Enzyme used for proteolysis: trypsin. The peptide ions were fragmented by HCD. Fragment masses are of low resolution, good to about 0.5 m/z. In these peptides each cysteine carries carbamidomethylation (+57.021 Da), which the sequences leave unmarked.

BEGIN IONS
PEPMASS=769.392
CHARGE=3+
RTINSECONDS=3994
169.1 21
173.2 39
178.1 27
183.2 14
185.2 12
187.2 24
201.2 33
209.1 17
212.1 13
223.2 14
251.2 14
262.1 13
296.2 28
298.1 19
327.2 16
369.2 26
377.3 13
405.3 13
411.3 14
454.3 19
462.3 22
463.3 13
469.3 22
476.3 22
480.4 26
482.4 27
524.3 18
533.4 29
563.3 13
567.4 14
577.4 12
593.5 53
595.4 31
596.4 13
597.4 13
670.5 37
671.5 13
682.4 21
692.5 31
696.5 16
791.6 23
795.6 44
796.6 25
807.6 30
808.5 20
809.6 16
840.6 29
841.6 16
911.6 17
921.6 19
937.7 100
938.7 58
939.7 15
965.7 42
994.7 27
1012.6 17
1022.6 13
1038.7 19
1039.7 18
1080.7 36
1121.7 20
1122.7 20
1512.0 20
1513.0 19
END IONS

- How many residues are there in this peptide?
  21 residues long.

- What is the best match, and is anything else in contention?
  1. VTLACHLPNDFTPAVHASLDK, probability 0.99

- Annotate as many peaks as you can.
  - 262.1: y2
- 462.3: y4
- 533.4: y5
- 670.5: y6
- 840.6: y8
- 937.7: y9
- 1038.7: y10
- 593.5: y11++
- 201.2: b2
- 682.4: b6
- 795.6: b7
- 1121.7: b10
- 1080.7: b20++
- 183.2: b2-H2O
- 296.2: b3-H2O
- 173.2: a2
- 671.5: y6 iso1
- 796.6: b7 iso1
- 841.6: y8 iso1
- 938.7: y9 iso1